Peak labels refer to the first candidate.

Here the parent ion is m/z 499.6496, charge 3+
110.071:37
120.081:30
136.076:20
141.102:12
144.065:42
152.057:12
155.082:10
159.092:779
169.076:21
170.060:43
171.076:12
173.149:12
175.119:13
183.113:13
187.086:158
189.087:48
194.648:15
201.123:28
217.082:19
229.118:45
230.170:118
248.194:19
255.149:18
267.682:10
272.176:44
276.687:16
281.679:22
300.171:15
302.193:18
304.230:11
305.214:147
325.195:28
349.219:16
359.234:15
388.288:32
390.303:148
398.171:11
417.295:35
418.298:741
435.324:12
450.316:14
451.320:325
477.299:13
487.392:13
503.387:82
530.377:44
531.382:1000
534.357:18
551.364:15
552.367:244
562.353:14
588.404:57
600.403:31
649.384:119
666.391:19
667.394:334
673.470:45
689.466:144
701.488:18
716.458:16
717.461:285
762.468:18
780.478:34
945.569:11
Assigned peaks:
159.09  immonium W
189.09  int DT-CO
201.12  int ID-CO
217.08  int DT
229.12  int ID
267.68  y_2-H2O 2+
272.18  int LW-CO
276.69  y_2 2+
300.17  int LW
305.21  tag ion
325.20  y_3-H2O 2+
390.30  a_1
418.30  b_1
451.32  y_1
503.39  a_2
531.38  b_2
534.36  y_2-H2O
552.37  y_2
649.38  y_3-H2O
667.39  y_3
689.47  a_3
717.46  b_3
762.47  y_4-H2O
780.48  y_4
945.57  b_5
Peptide call: [+304.2071]-LLWIDTK[+304.2071]
Confidence: 0.99
Mods: a TMTpro tag on the N-terminus and a TMTpro tag on K7
Calculated mass: 1495.9259 Da
Matched intensity: 81%
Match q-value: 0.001
Protein: Mitochondrial proton/calcium exchanger protein (LETM1, O95202)
Residues whose order the peaks leave open: none

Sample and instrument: The origin of the sample is Homo sapiens. Peptides were generated by digestion with trypsin. Precursors were fragmented using HCD; instrument: Orbitrap Exploris 480.